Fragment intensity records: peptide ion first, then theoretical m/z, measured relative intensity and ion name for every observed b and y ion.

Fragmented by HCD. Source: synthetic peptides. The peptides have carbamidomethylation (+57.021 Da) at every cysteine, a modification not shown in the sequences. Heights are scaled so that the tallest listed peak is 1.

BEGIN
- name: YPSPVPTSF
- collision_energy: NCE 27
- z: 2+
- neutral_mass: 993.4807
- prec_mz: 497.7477
mass=166.0863, height=1.00 [y1]
mass=253.1183, height=0.22 [y2]
mass=261.1234, height=0.13 [b2]
mass=734.3719, height=0.19 [y7]
mass=742.3770, height=0.28 [b7]
mass=829.4091, height=0.45 [b8]
mass=831.4247, height=0.16 [y8]
END

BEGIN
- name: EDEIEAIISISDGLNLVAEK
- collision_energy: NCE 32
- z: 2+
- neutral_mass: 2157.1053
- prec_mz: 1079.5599
mass=147.1128, height=0.28 [y1]
mass=245.0768, height=0.30 [b2]
mass=276.1554, height=0.14 [y2]
mass=347.1925, height=0.40 [y3]
mass=374.1194, height=0.73 [b3]
mass=446.2609, height=0.24 [y4]
mass=487.2035, height=0.55 [b4]
mass=559.3450, height=0.16 [y5]
mass=673.3879, height=0.21 [y6]
mass=687.2832, height=0.82 [b6]
mass=800.3672, height=0.62 [b7]
mass=843.4935, height=0.41 [y8]
mass=913.4513, height=0.15 [b8]
mass=1045.5524, height=0.89 [y10]
mass=1158.6365, height=0.68 [y11]
mass=1245.6685, height=1.00 [y12]
mass=1358.7526, height=0.84 [y13]
mass=1471.8367, height=0.17 [y14]
END

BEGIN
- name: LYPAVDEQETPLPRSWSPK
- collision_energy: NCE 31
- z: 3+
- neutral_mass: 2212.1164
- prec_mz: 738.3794
mass=147.1128, height=0.06 [y1]
mass=244.1656, height=0.48 [y2]
mass=277.1547, height=0.24 [b2]
mass=331.1976, height=0.12 [y3]
mass=374.2074, height=0.02 [b3]
mass=429.2350, height=0.02 [y7^2]
mass=445.2445, height=0.02 [b4]
mass=534.3035, height=0.18 [y9^2]
mass=584.8273, height=0.25 [y10^2]
mass=649.3486, height=0.09 [y11^2]
mass=713.3779, height=0.17 [y12^2]
mass=760.4100, height=0.03 [y6]
mass=777.8992, height=0.34 [y13^2]
mass=835.4127, height=0.82 [y14^2]
mass=857.4628, height=0.34 [y7]
mass=884.9468, height=0.85 [y15^2]
mass=920.4654, height=0.52 [y16^2]
mass=968.9918, height=1.00 [y17^2]
mass=1067.5996, height=0.58 [y9]
mass=1168.6473, height=0.17 [y10]
mass=1297.6899, height=0.09 [y11]
END

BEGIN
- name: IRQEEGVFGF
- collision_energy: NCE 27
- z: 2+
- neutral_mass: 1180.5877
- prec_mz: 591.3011
mass=166.0863, height=0.32 [y1]
mass=223.1077, height=0.48 [y2]
mass=270.1924, height=0.02 [b2]
mass=357.1825, height=0.02 [b6^2]
mass=370.1761, height=0.25 [y3]
mass=398.2510, height=0.01 [b3]
mass=406.7167, height=0.04 [b7^2]
mass=469.2445, height=0.01 [y4]
mass=480.2509, height=0.02 [b8^2]
mass=508.7616, height=0.02 [b9^2]
mass=527.2936, height=0.03 [b4]
mass=655.3086, height=0.01 [y6]
mass=656.3362, height=0.07 [b5]
mass=713.3577, height=0.16 [b6]
mass=812.4261, height=1.00 [b7]
mass=959.4945, height=0.57 [b8]
mass=1016.5160, height=0.26 [b9]
mass=1068.5109, height=0.01 [y9]
END

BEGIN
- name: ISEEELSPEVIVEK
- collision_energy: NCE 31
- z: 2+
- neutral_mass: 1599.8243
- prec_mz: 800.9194
mass=147.1128, height=0.14 [y1]
mass=201.1234, height=0.29 [b2]
mass=276.1554, height=0.14 [y2]
mass=330.1660, height=0.09 [b3]
mass=375.2238, height=0.24 [y3]
mass=407.2395, height=0.03 [y7^2]
mass=450.7555, height=0.03 [y8^2]
mass=459.2086, height=0.14 [b4]
mass=488.3079, height=0.24 [y4]
mass=587.3763, height=0.09 [y5]
mass=588.2512, height=0.23 [b5]
mass=701.3352, height=0.07 [b6]
mass=788.3672, height=0.05 [b7]
mass=813.4716, height=0.99 [y7]
mass=900.5037, height=1.00 [y8]
mass=1013.5878, height=0.51 [y9]
mass=1142.6304, height=0.31 [y10]
mass=1271.6730, height=0.18 [y11]
mass=1400.7156, height=0.06 [y12]
mass=1487.7476, height=0.09 [y13]
END

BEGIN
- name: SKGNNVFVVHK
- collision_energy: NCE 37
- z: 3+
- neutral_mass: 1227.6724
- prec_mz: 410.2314
mass=147.1128, height=0.15 [y1]
mass=216.1343, height=0.20 [b2]
mass=241.6579, height=0.01 [y4^2]
mass=251.1244, height=0.02 [b5^2]
mass=273.1557, height=0.02 [b3]
mass=284.1717, height=1.00 [y2]
mass=315.1921, height=0.02 [y5^2]
mass=383.2401, height=0.38 [y3]
mass=387.1987, height=0.16 [b4]
mass=482.3085, height=0.32 [y4]
mass=501.2416, height=0.56 [b5]
mass=600.3100, height=0.09 [b6]
mass=629.3770, height=0.38 [y5]
mass=747.3784, height=0.02 [b7]
END

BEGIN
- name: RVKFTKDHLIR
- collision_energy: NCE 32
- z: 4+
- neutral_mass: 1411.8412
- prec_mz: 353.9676
mass=175.1190, height=1.00 [y1]
mass=201.1472, height=0.04 [y3^2]
mass=256.1768, height=0.42 [b2]
mass=266.1737, height=0.16 [b4^2]
mass=269.6766, height=0.23 [y4^2]
mass=288.2030, height=0.94 [y2]
mass=327.1901, height=0.14 [y5^2]
mass=338.1944, height=0.06 [b8^3]
mass=384.2718, height=0.68 [b3]
mass=391.2376, height=0.30 [y6^2]
mass=401.2871, height=0.71 [y3]
mass=441.7614, height=0.37 [y7^2]
mass=506.7880, height=0.24 [b8^2]
mass=515.2957, height=0.15 [y8^2]
mass=531.3401, height=0.05 [b4]
mass=538.3460, height=0.73 [y4]
mass=653.3729, height=0.77 [y5]
mass=781.4679, height=0.15 [y6]
mass=882.5156, height=0.07 [y7]
END

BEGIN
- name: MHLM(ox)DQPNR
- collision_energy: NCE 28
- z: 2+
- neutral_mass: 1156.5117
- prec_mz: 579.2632
mass=175.1190, height=0.04 [y1]
mass=269.1067, height=1.00 [b2]
mass=289.1619, height=0.01 [y2]
mass=382.1907, height=0.33 [b3]
mass=386.2146, height=0.17 [y3]
mass=445.2134, height=0.02 [y7^2]
mass=513.7429, height=0.64 [y8^2]
mass=514.2732, height=0.40 [y4]
mass=529.2261, height=0.06 [b4]
mass=629.3002, height=0.12 [y5]
mass=644.2531, height=0.16 [b5]
mass=772.3116, height=0.10 [b6]
mass=776.3356, height=0.31 [y6]
mass=889.4196, height=0.79 [y7]
mass=983.4073, height=0.02 [b8]
mass=1026.4785, height=0.05 [y8]
END

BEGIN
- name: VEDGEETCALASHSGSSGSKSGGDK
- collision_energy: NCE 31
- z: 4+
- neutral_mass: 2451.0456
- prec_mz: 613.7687
mass=147.1128, height=0.20 [y1]
mass=229.1183, height=0.85 [b2]
mass=344.1452, height=0.18 [b3]
mass=376.1827, height=0.05 [y4]
mass=397.5181, height=0.04 [y13^3]
mass=401.1667, height=0.05 [b4]
mass=450.2078, height=0.10 [y15^3]
mass=463.2147, height=0.13 [y5]
mass=483.7280, height=0.07 [y11^2]
mass=487.9025, height=0.08 [y16^3]
mass=511.5815, height=0.09 [y17^3]
mass=527.2440, height=0.08 [y12^2]
mass=530.2093, height=0.06 [b5]
mass=564.9250, height=0.17 [y18^3]
mass=595.7734, height=0.28 [y13^2]
mass=598.6076, height=0.19 [y19^3]
mass=639.2895, height=0.52 [y14^2]
mass=641.6218, height=0.17 [y20^3]
mass=674.8080, height=1.00 [y15^2]
mass=684.6360, height=0.11 [y21^3]
mass=703.6431, height=0.20 [y22^3]
mass=731.3500, height=0.74 [y16^2]
mass=735.3632, height=0.08 [y8]
mass=741.9855, height=0.46 [y23^3]
mass=766.8686, height=0.65 [y17^2]
mass=784.9997, height=0.08 [y24^3]
mass=822.3952, height=0.07 [y9]
mass=846.8839, height=0.76 [y18^2]
mass=897.4078, height=0.93 [y19^2]
mass=961.9291, height=0.53 [y20^2]
mass=1053.4807, height=0.14 [y12]
END

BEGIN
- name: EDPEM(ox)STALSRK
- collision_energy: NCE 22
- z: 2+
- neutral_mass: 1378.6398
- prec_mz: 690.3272
mass=147.1128, height=0.01 [y1]
mass=245.0768, height=0.01 [b2]
mass=303.2139, height=0.01 [y2]
mass=390.2459, height=0.01 [y3]
mass=455.2448, height=0.01 [y8^2]
mass=503.3300, height=0.01 [y4]
mass=568.2924, height=1.00 [y10^2]
mass=574.3671, height=0.01 [y5]
mass=617.2744, height=0.01 [b11^2]
mass=618.2076, height=0.01 [b5]
mass=625.8059, height=0.05 [y11^2]
mass=675.4148, height=0.01 [y6]
mass=762.4468, height=0.03 [y7]
mass=909.4822, height=0.02 [y8]
mass=990.4084, height=0.01 [b9]
mass=1038.5248, height=0.01 [y9]
mass=1135.5776, height=0.01 [y10]
END

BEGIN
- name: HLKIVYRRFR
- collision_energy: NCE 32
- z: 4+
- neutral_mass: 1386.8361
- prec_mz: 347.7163
mass=127.0866, height=0.02 [b3^3]
mass=175.1190, height=0.67 [y1]
mass=190.1263, height=0.02 [b3^2]
mass=246.6683, height=0.04 [b4^2]
mass=251.1503, height=0.65 [b2]
mass=299.5120, height=0.04 [y6^3]
mass=317.6984, height=0.02 [y4^2]
mass=322.1874, height=0.12 [y2]
mass=337.2066, height=0.11 [y7^3]
mass=356.2259, height=0.03 [b8^3]
mass=379.2452, height=0.11 [b3]
mass=379.9050, height=0.36 [y8^3]
mass=399.2301, height=0.18 [y5^2]
mass=417.5997, height=0.44 [y9^3]
mass=448.7643, height=0.54 [y6^2]
mass=478.2885, height=0.04 [y3]
mass=505.3063, height=1.00 [y7^2]
mass=569.3538, height=0.66 [y8^2]
END

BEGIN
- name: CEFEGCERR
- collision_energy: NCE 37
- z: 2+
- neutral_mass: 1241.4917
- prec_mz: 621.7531
mass=175.1190, height=0.71 [y1]
mass=290.0805, height=1.00 [b2]
mass=331.2201, height=0.27 [y2]
mass=339.1610, height=0.56 [y5^2]
mass=437.1489, height=0.29 [b3]
mass=477.2165, height=0.45 [y7^2]
mass=541.7378, height=0.09 [y8^2]
mass=677.3148, height=0.09 [y5]
mass=1068.3873, height=0.13 [b8]
END

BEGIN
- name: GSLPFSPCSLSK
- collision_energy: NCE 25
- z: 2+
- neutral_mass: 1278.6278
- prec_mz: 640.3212
mass=147.1128, height=0.03 [y1]
mass=258.1448, height=0.01 [b3]
mass=511.7524, height=1.00 [y9^2]
mass=568.2944, height=0.11 [y10^2]
mass=589.2980, height=0.01 [b6]
mass=691.3444, height=0.09 [y6]
mass=778.3763, height=0.10 [y7]
mass=925.4448, height=0.08 [y8]
mass=1022.4976, height=0.40 [y9]
END